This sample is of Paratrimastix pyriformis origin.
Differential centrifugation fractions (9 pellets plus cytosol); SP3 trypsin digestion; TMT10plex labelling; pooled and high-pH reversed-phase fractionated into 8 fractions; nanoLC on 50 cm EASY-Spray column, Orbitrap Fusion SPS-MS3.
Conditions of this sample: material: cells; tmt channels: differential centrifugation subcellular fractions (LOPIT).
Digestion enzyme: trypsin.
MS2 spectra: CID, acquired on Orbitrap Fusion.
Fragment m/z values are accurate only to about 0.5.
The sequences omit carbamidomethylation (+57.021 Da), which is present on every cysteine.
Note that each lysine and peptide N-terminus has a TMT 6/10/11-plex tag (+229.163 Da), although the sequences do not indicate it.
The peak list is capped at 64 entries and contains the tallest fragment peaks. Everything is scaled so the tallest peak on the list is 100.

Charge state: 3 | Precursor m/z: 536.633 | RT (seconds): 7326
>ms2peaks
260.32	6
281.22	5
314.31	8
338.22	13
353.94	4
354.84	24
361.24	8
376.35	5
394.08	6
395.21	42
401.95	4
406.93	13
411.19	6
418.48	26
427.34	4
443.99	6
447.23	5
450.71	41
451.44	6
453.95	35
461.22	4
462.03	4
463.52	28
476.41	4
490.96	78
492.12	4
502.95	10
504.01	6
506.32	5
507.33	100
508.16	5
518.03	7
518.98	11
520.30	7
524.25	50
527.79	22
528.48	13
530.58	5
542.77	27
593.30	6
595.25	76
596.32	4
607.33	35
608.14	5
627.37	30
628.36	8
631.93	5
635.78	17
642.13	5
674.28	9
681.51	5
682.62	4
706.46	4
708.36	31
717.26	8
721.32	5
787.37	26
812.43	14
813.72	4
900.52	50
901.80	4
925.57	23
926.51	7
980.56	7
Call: IESDLLLAEGYR (high, 99%)
PTMs: only the fixed ones
Formula: C69[13C]4H119N16[15N]O23
Calculated monoisotopic mass: 1606.8769 Da
Backbone bonds with an ion: 8 of 11
Neutral mass: 1606.877 Da
Peak identities:
338.22  y_2
354.84  y_6++
395.21  y_3
411.19  y_7++
450.71  b_6++
506.32  y_4-H2O
507.33  b_7++
524.25  y_4
542.77  b_8++
595.25  y_5
596.32  y_5 iso1
607.33  b_9++
635.78  b_10++
674.28  b_4
708.36  y_6
717.26  b_11++
787.37  b_5
900.52  b_6